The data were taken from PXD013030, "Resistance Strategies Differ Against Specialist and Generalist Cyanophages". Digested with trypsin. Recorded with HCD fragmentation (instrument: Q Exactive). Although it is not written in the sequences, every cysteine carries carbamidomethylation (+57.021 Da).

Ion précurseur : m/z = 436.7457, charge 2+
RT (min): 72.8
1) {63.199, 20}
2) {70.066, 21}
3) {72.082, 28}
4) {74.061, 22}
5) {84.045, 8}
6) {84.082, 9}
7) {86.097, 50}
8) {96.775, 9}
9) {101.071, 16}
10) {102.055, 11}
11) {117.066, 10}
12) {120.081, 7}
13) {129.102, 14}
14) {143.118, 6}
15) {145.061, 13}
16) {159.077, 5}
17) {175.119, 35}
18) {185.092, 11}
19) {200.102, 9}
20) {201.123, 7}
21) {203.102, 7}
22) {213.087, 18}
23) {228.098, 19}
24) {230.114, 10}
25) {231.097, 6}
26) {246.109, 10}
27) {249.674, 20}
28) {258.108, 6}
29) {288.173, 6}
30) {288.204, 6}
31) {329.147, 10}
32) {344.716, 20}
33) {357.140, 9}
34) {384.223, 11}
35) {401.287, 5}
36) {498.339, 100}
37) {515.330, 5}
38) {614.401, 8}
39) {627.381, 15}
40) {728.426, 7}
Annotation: 175.12 is y(1) +R, 288.20 is y(2) +L, 401.29 is y(3) +L, 498.34 is y(4) +P, 249.67 is y(4)++, 627.38 is y(5) +E, 728.43 is y(6) +T, 145.06 is b(2) +SG, 246.11 is b(3) +T, 384.22 is y(7)-H2O++, 228.10 is b(3)-H2O, 357.14 is b(4)-H2O, 117.07 is a(2), 159.08 is GT internal, 203.10 is TE-CO internal, 213.09 is TE-H2O internal, 231.10 is TE internal, 70.07 is imm(P), 74.06 is imm(T), 84.05 is imm(E-H2O), 86.10 is imm(L/I), 102.06 is imm(E)
Match: SGTEPLLR - tentative, 50%; alternatively SGTEPLIR - tentative, 50%
Precursor neutral mass: 871.477 Da